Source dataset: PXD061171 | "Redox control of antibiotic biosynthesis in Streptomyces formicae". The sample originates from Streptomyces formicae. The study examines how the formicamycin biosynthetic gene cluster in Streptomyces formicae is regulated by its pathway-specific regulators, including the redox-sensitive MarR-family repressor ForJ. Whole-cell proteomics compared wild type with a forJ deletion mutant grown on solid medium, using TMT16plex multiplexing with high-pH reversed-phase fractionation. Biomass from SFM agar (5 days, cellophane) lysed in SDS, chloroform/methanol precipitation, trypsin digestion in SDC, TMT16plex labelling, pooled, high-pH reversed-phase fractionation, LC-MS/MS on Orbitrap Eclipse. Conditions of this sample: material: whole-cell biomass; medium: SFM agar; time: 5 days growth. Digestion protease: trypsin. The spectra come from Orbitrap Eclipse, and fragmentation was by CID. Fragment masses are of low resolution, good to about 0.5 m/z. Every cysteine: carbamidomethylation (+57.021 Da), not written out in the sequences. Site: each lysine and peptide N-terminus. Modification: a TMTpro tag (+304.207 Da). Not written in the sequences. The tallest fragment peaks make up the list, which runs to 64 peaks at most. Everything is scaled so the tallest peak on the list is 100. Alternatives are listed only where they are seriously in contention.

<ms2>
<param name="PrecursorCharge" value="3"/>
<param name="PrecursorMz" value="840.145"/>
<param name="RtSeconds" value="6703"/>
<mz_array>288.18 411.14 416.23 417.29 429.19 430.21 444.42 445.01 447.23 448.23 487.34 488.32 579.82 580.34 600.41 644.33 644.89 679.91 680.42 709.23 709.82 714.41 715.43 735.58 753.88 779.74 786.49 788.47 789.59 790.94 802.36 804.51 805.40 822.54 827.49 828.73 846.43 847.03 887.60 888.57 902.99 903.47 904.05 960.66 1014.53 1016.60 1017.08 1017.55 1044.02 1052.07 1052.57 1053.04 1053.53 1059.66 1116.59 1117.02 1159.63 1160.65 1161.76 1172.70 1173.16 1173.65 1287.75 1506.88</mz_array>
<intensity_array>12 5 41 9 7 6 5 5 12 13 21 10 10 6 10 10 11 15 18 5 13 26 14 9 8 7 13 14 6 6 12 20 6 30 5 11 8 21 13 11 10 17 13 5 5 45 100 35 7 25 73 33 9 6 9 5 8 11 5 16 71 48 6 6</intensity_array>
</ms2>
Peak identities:
288.18 y2
416.23 y3
417.29 y3 isotope
444.42 b6^2
487.34 y4
579.82 b9^2
600.41 y5
644.33 b10^2
679.91 b11^2
714.41 y6
715.43 y6 isotope
753.88 b12^2
788.47 b5
789.59 b5 isotope
827.49 y7
846.43 b14^2
887.60 b6
903.47 b15^2
1016.60 b17^2
1052.57 b18^2
1059.66 b8
1116.59 b19^2
1160.65 y10
1161.76 y10 isotope
1172.70 b20^2
1287.75 b10
Leading candidate: TIVGLVGDVEAFDALNLAQLR (prob. 0.90)
Elemental formula: C107[13C]7H189N27[15N]2O34
Matched intensity: 39%
Backbone bonds with an ion: 14 of 20
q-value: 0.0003
Observed mass: 2517.413 Da
Stretches of unproven order: T1-L5, G7-D8, D13-A14